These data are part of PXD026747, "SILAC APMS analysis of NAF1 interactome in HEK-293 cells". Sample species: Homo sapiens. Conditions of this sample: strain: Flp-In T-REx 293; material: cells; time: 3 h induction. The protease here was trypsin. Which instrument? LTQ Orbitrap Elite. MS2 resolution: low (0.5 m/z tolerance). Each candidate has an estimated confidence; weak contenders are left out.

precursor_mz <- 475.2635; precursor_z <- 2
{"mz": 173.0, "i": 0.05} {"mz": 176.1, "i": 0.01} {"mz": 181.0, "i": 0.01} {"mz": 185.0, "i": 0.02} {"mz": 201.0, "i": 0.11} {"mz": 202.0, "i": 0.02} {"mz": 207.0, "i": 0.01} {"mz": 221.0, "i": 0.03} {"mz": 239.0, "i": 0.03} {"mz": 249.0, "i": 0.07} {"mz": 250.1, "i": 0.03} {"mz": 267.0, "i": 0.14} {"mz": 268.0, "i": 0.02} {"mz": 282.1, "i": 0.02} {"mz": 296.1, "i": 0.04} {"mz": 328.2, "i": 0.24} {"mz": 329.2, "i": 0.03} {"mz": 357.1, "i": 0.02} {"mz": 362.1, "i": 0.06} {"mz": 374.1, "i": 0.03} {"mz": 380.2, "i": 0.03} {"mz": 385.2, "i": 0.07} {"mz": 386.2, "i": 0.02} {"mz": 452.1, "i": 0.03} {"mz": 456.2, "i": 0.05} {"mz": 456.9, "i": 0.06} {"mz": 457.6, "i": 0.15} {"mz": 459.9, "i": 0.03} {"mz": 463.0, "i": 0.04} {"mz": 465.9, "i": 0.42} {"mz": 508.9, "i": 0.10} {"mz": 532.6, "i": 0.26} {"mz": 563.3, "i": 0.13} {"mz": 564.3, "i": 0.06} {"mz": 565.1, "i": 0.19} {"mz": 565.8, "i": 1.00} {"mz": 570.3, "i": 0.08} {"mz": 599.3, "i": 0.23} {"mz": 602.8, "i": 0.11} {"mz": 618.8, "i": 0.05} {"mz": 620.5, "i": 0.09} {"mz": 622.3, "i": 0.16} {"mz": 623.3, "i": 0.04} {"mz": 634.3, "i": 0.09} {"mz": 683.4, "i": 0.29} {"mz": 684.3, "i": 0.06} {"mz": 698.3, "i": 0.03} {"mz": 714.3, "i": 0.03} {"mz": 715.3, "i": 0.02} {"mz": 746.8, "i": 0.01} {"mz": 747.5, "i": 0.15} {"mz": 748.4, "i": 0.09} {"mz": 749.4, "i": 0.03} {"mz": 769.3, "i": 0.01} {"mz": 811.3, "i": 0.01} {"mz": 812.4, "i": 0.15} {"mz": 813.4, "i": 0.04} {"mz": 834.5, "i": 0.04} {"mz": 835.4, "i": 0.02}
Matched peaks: prec-H2O(2+) 465.9 | y5 683.4 | y2 328.2 | b5 622.3 | y6 812.4 | b2 267.0 | y4 570.3 | b2-H2O 249.0 | y5 13C 684.3 | b3-H2O 362.1 | b5 13C 623.3 | y6 13C 813.4 | a2 239.0 | b3 380.2 | b6 769.3
Proposed peptides:
1. HELIEFR[+6.0201], 99%
Formula: C37[13C]6H66N12O12
Theoretical neutral mass: 948.5124 Da
Precursor mass error: +0.0 ppm
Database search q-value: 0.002
Observed mass: 948.512 Da
Order not shown by the fragments: I4-E5